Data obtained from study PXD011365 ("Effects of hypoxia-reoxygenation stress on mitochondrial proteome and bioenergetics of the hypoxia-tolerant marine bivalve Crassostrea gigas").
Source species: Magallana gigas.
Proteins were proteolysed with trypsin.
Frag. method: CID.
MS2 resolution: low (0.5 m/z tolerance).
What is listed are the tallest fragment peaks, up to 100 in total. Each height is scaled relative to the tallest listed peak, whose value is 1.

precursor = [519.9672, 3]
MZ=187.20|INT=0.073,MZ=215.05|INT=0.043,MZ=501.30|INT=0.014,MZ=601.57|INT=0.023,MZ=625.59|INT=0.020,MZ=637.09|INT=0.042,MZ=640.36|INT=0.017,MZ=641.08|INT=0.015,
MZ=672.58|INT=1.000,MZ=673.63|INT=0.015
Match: TIAALNTLEGELKGK
Assignment confidence: low
Identified fragments:
  601.57 y11²⁺
  637.09 y12²⁺
  672.58 y13²⁺
  215.05 b2